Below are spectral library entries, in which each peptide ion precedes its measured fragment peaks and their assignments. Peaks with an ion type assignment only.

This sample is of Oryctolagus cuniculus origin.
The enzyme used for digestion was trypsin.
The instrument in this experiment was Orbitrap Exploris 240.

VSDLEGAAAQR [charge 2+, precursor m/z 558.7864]
[
159.113  19 = a2+
169.097  8 = b2-H2O+
175.119  20 = y1+
187.108  13 = b2+
200.103  6 = int. AQ
201.124  20 = int. DL-CO
203.066  5 = int. SD
215.139  16 = int. LE-CO
229.118  8 = int. DL
243.134  9 = int. LE
271.140  3 = int. AAQ
284.124  26 = b3-H2O+
286.149  9 = y2-NH3+
302.135  39 = b3+
303.175  4 = y2+
316.151  7 = int. SDL
357.186  5 = y3-NH3+
374.215  10 = y3+
445.252  15 = y4+
516.289  14 = y5+
556.288  4 = y6-NH3+
573.310  100 = y6+
684.342  10 = y7-H2O+
702.353  76 = y7+
815.438  29 = y8+
930.466  33 = y9+
999.492  5 = y10-H2O+
1017.494  30 = y10+
]
Chance of being right: 99%

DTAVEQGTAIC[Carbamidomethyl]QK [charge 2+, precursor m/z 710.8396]
[
129.102  29 = y1-H2O+
147.113  14 = y1+
199.072  58 = b2-H2O+
217.082  17 = b2+
258.146  12 = y2-NH3+
270.109  100 = b3-H2O+
275.170  12 = y2+
288.119  45 = b3+
387.187  15 = b4+
435.202  55 = y3+
548.286  21 = y4+
619.327  17 = y5+
777.394  41 = y7+
888.426  19 = y8-NH3+
905.450  13 = y8+
1034.496  33 = y9+
]
Chance of being right: 99%

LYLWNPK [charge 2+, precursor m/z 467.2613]
[
129.102  96 = y1-H2O+
130.086  13 = y1-NH3+
136.076  100 = imm Y
147.113  25 = y1+
159.092  33 = imm W
244.166  27 = y2+
249.160  36 = a2+
277.157  8 = b2+
358.210  9 = y3+
527.258  12 = y4-NH3+
544.291  7 = y4+
657.367  12 = y5+
]
Chance of being right: 99%

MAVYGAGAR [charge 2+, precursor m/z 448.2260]
[
112.087  6 = imm R-NH3
129.066  4 = int. GA
136.076  36 = imm Y
143.118  13 = int. AV-CO
158.092  10 = y1-NH3+
171.113  4 = int. AV
175.090  65 = a2+
175.119  35 = y1+
186.087  3 = int. GAG
203.085  77 = b2+
221.092  4 = int. YG
229.130  8 = y2-NH3+
257.126  6 = int. GAGA
286.151  10 = y3-NH3+
302.154  13 = b3+
303.181  6 = y3+
357.187  4 = y4-NH3+
374.216  6 = y4+
414.209  8 = y5-NH3+
431.236  61 = y5+
577.275  7 = y6-NH3+
594.299  100 = y6+
693.368  50 = y7+
764.405  34 = y8+
]
Chance of being right: 99%

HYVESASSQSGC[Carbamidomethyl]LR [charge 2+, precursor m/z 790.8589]
[
110.071  100 = imm H
112.087  4 = imm R-NH3
136.076  8 = imm Y
175.119  18 = y1+
235.145  8 = int. YV-CO
263.141  4 = int. YV
273.135  81 = a2+
301.130  78 = b2+
382.188  32 = b3-H2O+
400.201  20 = b3+
529.240  6 = b4+
592.284  5 = y5+
781.857  8 = parent-H2O++
782.356  10 = parent-NH3++
807.380  7 = y7+
894.407  24 = y8+
965.455  11 = y9+
1034.471  5 = y10-H2O+
1052.479  32 = y10+
1163.504  6 = y11-H2O+
1181.523  52 = y11+
1280.588  96 = y12+
1443.654  36 = y13+
]
Chance of being right: 99%

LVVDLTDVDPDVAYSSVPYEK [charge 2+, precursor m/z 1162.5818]
[
129.102  10 = y1-H2O+
136.076  7 = imm Y
185.165  31 = a2+
213.160  41 = b2+
229.118  9 = int. DL
258.145  8 = y2-H2O+
276.156  11 = y2+
312.157  12 = int. VDP
314.172  8 = int. VVD
328.187  13 = int. VDL
330.170  7 = int. DLT
390.166  11 = int. PYE
427.184  7 = int. DVDP
427.256  21 = b4+
429.237  8 = int. VDLT
536.271  100 = y4+
722.374  9 = y6+
756.419  9 = b7+
809.408  14 = y7+
972.479  10 = y8+
1043.517  9 = y9+
1354.651  27 = y12+
1469.675  13 = y13+
]
Chance of being right: 99%